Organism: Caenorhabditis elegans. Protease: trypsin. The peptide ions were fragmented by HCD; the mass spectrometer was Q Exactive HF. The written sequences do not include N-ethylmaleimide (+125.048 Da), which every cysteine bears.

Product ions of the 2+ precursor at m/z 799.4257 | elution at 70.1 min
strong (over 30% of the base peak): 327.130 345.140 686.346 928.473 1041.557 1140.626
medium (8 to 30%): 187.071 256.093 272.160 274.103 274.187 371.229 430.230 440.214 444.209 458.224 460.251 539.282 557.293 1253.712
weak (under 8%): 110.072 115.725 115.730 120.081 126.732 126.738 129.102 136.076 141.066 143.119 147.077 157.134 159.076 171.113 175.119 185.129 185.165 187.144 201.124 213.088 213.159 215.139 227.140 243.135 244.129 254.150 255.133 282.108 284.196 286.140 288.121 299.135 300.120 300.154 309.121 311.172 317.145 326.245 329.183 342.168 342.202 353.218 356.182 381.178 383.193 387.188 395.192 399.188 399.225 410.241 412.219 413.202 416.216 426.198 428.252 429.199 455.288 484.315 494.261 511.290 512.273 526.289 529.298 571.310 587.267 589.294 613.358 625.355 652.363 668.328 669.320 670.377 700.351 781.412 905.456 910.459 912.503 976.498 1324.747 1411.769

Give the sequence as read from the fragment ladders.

The precursor is at m/z 799.4257, its charge is 2+, and its neutral mass is 1596.837 Da.

Reading from the C-terminal end, the y series starts at water plus a proton (19.018):
y1 175.119: +156.101 = R
y2 274.187: +99.068 = V
y(n) 460.251: +186.064 = a gap that fits W, or A + D, or E + G (order open)
y(n) 589.294: +129.043 = E
y(n) 686.346: +97.052 = P
y(n) 928.473: +242.127 = a gap that fits E + L/I, or K + N (order open)
y(n) 1041.557: +113.084 = L/I
y(n) 1140.626: +99.069 = V
y(n) 1253.712: +113.086 = L/I
y(n) 1324.747: +71.035 = A
y(n) 1411.769: +87.022 = S
Remainder from the last y ion to MH+: 186.08 = a gap that fits W, or A + D, or E + G (order open)

b ladder, read from the N-terminal end, beginning with a proton (1.007):
b(n) 187.071: +186.064 = a gap that fits W, or A + D, or E + G (order open)
b(n) 274.103: +87.032 = S
b(n) 345.140: +71.037 = A
b(n) 458.224: +113.084 = L/I
b(n) 557.293: +99.069 = V
b(n) 670.377: +113.084 = L/I
b(n) 912.503: +242.126 = a gap that fits E + L/I, or K + N (order open)

These steps get as far as [186.064]SALVL[242.126]PE[186.064]VR, leaving the gaps open. Leu and Ile weigh the same, so both are written L.

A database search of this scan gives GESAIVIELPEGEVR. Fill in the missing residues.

186.064 Da is GE, whose residues add up to 186.064.
242.126 Da is EL, whose residues add up to 242.127.
186.064 Da is GE, whose residues add up to 186.064.
Total: 1596.836 Da calculated, 1596.837 Da from the precursor.

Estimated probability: 0.99
Interpreted peaks:
- int. AI-CO, 157.134
- a2, 159.076
- y1, 175.119
- int. AI, 185.129
- int. IV-CO, 185.165
- b2, 187.071
- int. IV, 213.159
- int. IE-CO, 215.139
- int. IE, 243.135
- int. SAI-H2O, 254.150
- b3-H2O, 256.093
- int. SAI, 272.160
- b3, 274.103
- y2, 274.187
- int. AIV, 284.196
- int. GEV, 286.140
- int. ESA, 288.121
- a4, 317.145
- int. IVI, 326.245
- b4-H2O, 327.130
- int. VIE, 342.202
- b4, 345.140
- int. SAIV, 371.229
- a5, 430.230
- b5-H2O, 440.214
- int. IVIE, 455.288
- b5, 458.224
- y4, 460.251
- y9-H2O²⁺, 512.273
- a6, 529.298
- b6-H2O, 539.282
- b6, 557.293
- y5, 589.294
- b7-H2O, 652.363
- y6-NH3, 669.320
- b7, 670.377
- y6, 686.346
- b8-H2O, 781.412
- y8-H2O, 910.459
- b9, 912.503
- y8, 928.473
- y9, 1041.557
- y10, 1140.626
- y11, 1253.712
- y12, 1324.747
- y13, 1411.769